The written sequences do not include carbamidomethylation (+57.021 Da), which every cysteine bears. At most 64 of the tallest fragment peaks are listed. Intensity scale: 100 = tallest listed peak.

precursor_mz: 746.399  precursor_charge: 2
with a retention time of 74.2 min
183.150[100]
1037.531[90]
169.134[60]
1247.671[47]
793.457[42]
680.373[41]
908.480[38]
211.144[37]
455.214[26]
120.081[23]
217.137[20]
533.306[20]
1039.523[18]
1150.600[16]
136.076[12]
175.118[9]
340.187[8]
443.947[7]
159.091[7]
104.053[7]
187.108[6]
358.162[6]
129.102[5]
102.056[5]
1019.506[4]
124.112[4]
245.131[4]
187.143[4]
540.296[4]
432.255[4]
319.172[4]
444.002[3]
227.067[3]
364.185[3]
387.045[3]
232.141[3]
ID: LMPIEDIFTISGR (99%)
Mods: none
Chemical formula: C67H110N16O20S
Bond coverage: 11 of 12
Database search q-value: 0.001
Residues the ladder does not order: L1-M2
Fragment annotation: imm(E) 102.056; imm(M) 104.053; imm(F) 120.081; y1 175.118; int PI-CO 183.150; int PI 211.144; a2 217.137; y2 232.141; b2 245.131; y3 319.172; int PIE 340.187; int IED 358.162; y4 432.255; int PIED 455.214; y5 533.306; y6 680.373; y7 793.457; y8 908.480; y9-H2O 1019.506; y9 1037.531; y10 1150.600; y11 1247.671

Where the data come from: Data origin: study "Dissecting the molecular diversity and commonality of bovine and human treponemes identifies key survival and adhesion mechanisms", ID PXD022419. Sample details: material: cell pellet. Proteins were digested with trypsin. Acquisition was done on Q Exactive.